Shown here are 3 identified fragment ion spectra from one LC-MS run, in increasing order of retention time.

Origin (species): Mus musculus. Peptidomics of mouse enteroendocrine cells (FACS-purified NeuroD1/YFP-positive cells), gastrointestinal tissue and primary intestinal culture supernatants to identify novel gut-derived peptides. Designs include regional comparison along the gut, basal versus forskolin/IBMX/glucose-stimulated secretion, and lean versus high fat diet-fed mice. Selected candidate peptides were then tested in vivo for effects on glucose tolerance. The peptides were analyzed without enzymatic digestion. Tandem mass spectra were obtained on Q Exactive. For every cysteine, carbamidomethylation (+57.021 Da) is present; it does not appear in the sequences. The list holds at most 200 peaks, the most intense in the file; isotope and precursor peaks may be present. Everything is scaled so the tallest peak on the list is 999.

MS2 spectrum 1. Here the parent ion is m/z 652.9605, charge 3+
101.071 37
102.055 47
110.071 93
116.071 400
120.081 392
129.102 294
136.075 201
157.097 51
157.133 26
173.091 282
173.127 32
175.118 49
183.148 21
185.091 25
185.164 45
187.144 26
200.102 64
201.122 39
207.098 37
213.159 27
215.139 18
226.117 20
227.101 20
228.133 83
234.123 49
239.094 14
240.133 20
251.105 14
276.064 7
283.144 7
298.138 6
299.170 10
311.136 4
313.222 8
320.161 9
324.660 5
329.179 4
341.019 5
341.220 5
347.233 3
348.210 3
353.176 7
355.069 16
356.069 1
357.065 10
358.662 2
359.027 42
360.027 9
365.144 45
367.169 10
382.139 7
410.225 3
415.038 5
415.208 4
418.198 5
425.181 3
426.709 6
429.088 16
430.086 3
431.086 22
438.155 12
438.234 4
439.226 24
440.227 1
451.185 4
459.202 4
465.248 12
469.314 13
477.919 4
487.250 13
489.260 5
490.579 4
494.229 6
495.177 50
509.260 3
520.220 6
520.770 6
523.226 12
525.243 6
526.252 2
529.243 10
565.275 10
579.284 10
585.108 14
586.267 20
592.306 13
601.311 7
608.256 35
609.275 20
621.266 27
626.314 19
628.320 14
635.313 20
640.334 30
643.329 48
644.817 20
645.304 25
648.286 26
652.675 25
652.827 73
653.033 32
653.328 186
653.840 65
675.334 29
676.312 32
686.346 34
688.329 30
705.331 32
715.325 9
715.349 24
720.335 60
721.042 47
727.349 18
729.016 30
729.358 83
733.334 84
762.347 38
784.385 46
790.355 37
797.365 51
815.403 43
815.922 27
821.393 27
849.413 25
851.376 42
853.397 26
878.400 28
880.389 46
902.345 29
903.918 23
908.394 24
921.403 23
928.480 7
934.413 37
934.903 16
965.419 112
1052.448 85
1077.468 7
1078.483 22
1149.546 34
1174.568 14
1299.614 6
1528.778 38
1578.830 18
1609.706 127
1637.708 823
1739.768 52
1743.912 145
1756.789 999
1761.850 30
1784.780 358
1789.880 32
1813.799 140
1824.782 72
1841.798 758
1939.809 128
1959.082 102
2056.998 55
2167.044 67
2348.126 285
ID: SGRGGNFGFGDSRGGGGNFGP (confidence 99%)
Calculated monoisotopic mass: 1955.8623 Da | Mass error: -1.3 ppm | Matched intensity: 50%
Assigned peaks: 116.071: y1 | 173.091: y2 | 320.161: y3 | 1077.468: y12 | 415.208: b5 | 529.243: b6 | 676.312: b7 | 733.334: b8 | 367.169: b8++ | 1052.448: b11 | 1637.708: b18 | 1784.780: b19 | 1841.798: b20 | 921.403: b20++ | 715.325: b8-H2O | 358.662: b8-NH3++ | 1824.782: b20-NH3 | 1609.706: a18 | 1756.789: a19 | 1813.799: a20 | 120.081: immonium F

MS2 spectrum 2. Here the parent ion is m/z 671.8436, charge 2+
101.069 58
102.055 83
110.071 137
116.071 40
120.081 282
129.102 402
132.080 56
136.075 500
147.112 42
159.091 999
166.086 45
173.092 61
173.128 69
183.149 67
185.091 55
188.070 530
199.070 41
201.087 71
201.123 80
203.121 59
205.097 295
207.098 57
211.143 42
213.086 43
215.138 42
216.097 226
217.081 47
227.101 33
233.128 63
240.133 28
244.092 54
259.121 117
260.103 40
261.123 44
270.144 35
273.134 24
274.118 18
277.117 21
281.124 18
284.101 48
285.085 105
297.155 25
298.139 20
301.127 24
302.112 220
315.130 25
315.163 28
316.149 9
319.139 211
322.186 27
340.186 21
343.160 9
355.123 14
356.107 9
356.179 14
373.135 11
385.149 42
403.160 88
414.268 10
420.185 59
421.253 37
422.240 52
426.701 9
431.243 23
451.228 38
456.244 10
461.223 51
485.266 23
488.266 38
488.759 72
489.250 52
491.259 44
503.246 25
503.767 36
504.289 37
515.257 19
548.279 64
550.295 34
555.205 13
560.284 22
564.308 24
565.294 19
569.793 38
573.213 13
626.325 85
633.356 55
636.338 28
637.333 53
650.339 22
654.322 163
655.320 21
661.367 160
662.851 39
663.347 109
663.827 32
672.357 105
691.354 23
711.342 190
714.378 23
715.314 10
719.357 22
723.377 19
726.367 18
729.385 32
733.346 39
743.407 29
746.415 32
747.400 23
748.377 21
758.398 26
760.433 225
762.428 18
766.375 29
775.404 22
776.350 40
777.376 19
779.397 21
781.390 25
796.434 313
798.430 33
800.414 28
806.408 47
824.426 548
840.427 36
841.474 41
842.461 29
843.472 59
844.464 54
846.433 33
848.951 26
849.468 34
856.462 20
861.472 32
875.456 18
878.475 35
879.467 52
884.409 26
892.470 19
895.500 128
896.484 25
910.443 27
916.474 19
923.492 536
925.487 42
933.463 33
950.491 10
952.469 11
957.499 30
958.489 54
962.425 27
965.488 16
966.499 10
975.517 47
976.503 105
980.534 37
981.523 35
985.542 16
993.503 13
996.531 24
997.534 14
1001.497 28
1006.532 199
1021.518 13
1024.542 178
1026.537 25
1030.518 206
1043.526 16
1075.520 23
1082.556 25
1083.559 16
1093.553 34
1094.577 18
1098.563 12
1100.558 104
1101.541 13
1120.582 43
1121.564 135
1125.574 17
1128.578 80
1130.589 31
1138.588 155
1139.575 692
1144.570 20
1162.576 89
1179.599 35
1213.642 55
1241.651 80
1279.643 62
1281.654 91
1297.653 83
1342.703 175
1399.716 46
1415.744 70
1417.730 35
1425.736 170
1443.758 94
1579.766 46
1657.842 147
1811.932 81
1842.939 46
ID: YPIEHGIITNW (confidence 90%)
Calculated monoisotopic mass: 1341.6717 Da | Mass error: +0.7 ppm | Matched intensity: 30%
Assigned peaks: 205.097: y1 | 319.139: y2 | 420.185: y3 | 840.427: y7 | 1082.556: y9 | 1179.599: y10 | 261.123: b2 | 503.246: b4 | 923.492: b8 | 1024.542: b9 | 1138.588: b10 | 569.793: b10++ | 301.127: y2-H2O | 302.112: y2-NH3 | 403.160: y3-NH3 | 515.257: y4-H2O | 1162.576: y10-NH3 | 1006.532: b9-H2O | 503.767: b9-H2O++ | 1120.582: b10-H2O | 1121.564: b10-NH3 | 233.128: a2 | 895.500: a8 | 340.186: internal PIE | 421.253: internal HGII | 102.055: immonium E | 110.071: immonium H | 136.075: immonium Y | 159.091: immonium W | 1083.559: y9 isotope

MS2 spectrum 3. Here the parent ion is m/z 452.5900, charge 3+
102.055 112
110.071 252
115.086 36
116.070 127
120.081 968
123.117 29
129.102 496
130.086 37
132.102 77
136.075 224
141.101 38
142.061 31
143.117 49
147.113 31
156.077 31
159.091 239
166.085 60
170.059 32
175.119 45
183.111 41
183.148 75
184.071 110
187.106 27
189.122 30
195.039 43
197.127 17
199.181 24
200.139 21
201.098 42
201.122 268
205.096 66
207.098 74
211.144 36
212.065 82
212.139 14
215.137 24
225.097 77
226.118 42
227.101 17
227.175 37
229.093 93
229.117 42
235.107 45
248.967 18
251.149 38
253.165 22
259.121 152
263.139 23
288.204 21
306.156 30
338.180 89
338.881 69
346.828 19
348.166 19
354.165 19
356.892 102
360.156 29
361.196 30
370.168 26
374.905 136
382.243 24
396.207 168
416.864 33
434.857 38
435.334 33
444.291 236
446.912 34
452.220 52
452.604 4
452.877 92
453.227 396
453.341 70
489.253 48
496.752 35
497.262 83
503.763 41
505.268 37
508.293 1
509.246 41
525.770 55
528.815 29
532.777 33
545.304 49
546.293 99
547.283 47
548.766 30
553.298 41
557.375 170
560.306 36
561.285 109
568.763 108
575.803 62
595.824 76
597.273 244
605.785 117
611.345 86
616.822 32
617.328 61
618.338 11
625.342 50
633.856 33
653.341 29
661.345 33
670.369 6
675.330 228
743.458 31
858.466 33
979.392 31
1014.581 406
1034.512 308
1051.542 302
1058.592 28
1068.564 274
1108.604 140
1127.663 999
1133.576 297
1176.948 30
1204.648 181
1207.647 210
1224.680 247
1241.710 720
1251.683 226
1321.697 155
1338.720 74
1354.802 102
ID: NNLRDWLRVVA (confidence 99%)
Calculated monoisotopic mass: 1354.7470 Da | Mass error: +0.9 ppm | Matched intensity: 31%
Assigned peaks: 189.122: y2 | 444.291: y4 | 557.375: y5 | 743.458: y6 | 1014.581: y8 | 1127.663: y9 | 1241.710: y10 | 229.093: b2 | 1068.564: b8 | 633.856: b10++ | 1224.680: y10-NH3 | 212.065: b2-NH3 | 1051.542: b8-NH3 | 575.803: b9-NH3++ | 625.342: b10-NH3++ | 201.098: a2 | 446.912: precursor-NH3+++ | 159.091: immonium W